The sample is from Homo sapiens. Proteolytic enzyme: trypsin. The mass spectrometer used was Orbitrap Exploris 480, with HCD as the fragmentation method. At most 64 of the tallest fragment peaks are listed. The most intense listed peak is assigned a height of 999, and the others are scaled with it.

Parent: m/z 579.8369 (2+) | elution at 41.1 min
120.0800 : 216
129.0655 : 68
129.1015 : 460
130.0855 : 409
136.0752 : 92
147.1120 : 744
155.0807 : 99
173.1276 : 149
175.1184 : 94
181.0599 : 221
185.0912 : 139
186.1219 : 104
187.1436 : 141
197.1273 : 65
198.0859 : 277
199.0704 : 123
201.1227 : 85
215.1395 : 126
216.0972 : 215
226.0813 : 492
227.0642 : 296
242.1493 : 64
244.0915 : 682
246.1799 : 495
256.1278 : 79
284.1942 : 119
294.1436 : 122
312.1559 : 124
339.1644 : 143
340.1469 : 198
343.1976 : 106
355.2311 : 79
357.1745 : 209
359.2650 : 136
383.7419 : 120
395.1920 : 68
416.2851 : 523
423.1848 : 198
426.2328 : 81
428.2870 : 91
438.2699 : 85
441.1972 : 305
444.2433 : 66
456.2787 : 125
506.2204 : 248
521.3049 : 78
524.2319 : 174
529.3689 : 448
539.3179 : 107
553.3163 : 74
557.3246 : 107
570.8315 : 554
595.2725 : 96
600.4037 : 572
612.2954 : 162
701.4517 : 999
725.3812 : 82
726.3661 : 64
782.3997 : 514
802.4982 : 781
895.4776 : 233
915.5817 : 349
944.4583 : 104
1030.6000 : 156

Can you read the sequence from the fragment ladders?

Given a precursor m/z of 579.8369 and a charge of 2+, the neutral mass equals 1157.659 Da.

We read the y series from the C-terminus, starting from water plus a proton (19.018):
y1 147.1120: +128.0942 = K
y2 246.1799: +99.0679 = V
y3 359.2650: +113.0851 = L/I
y4 416.2851: +57.0201 = G
y5 529.3689: +113.0838 = L/I
y6 600.4037: +71.0348 = A
y7 701.4517: +101.0480 = T
y8 802.4982: +101.0465 = T
y9 915.5817: +113.0835 = L/I
y10 1030.6000: +115.0183 = D
What is left from the last y ion to MH+: 128.07 = Q

We read the b series from the N-terminus, starting from a proton (1.007):
b2 244.0915: +243.0842 = a mass that would fit D + Q, or E + N, or G + W
b3 357.1745: +113.0830 = L/I

So the match is QDLTTALGLVK, and its mass works out to 1157.666 Da. The ladders do not distinguish L from I.

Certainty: 0.99
Peaks accounted for: y7 701.4517, y8 802.4982, y1 147.1120, b2 244.0915, y6 600.4037, precursor-H2O++ 570.8315, y4 416.2851, b8-H2O 782.3997, y2 246.1799, b2-H2O 226.0813, y1-H2O 129.1015, y5 529.3689, y1-NH3 130.0855, y9 915.5817, b4-NH3 441.1972, b2-NH3 227.0642, b9-H2O 895.4776, a2 216.0972, b3 357.1745, b3-NH3 340.1469, b6-H2O 612.2954, y10 1030.6000, b3-H2O 339.1644, LT-CO internal 187.1436, y3 359.2650, LT internal 215.1395, LGL internal 284.1942, TALG internal 343.1976, b7-H2O 725.3812, ALGL internal 355.2311, LT-H2O internal 197.1273, b7-NH3 726.3661, ALG internal 242.1493